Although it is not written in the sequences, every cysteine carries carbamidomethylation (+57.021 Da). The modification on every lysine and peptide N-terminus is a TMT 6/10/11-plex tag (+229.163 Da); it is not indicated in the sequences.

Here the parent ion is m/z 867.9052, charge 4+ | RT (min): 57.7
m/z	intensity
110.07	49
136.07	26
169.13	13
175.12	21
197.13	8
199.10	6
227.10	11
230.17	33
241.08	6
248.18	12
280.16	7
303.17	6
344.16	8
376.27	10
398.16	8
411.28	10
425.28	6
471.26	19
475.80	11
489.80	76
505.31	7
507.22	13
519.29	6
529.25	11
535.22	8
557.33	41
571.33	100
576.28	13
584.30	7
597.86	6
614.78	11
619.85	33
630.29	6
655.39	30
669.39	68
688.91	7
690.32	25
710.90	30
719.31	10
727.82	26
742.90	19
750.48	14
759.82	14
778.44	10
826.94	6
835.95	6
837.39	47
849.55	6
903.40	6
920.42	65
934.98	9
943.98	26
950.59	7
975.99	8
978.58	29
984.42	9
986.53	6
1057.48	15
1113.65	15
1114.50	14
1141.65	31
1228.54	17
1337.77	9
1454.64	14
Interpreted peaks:
m/z 175.12: y1 +R
m/z 303.17: y2 +Q
m/z 576.28: y4 +CI
m/z 690.32: y5 +N
m/z 837.39: y6 +F
m/z 984.42: y7 +M(ox)
m/z 759.82: y12^2
m/z 750.48: b2 +YK
m/z 849.55: b3 +V
m/z 425.28: b3^2
m/z 978.58: b4 +E
m/z 489.80: b4^2
m/z 1141.65: b5 +Y
m/z 571.33: b5^2
m/z 619.85: b6^2 +P
m/z 1337.77: b7 +V
m/z 669.39: b7^2
m/z 742.90: b8^2 +M(ox)
m/z 975.99: b12^2
m/z 920.42: y7-CH4SO
m/z 1057.48: y8-CH4SO
m/z 1114.50: y9-CH4SO
m/z 1228.54: y10-CH4SO
m/z 1454.64: y12-CH4SO
m/z 727.82: y12-CH4SO^2
m/z 950.59: a4
m/z 1113.65: a5
m/z 169.13: int. PV-CO
m/z 197.13: int. PV
m/z 199.10: int. PE-CO
m/z 227.10: int. PE
m/z 344.16: int. PVM(ox)
m/z 398.16: int. PENG
m/z 535.22: int. PENGH
m/z 110.07: Imm-H
m/z 136.07: Imm-Y
m/z 230.17: tag ion
Match: YKVEYPVM(ox)YSTDPENGHM(ox)FNCIQR (99%)
Monoisotopic mass: 3467.6354 Da | Precursor error: -12.6 ppm | Explained intensity: 73% | From protein: Glutathione S-transferase 3, mitochondrial (Mgst3, Q9CPU4) | Residues: 36-59 | Observed mass: 3467.592 Da

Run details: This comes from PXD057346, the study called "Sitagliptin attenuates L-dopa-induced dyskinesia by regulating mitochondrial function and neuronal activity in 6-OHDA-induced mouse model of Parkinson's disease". The sample under study is from Mus musculus. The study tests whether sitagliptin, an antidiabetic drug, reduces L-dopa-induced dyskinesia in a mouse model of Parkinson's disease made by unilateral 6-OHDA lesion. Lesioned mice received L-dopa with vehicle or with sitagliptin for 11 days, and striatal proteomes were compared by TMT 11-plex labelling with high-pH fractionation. Sample details: run type: fraction series; material: striatum; mixed conditions: vehicle + L-dopa and sitagliptin + L-dopa; fraction: fraction 07. Cleaved with trypsin. Instrument and fragmentation method: Orbitrap Exploris 240, HCD.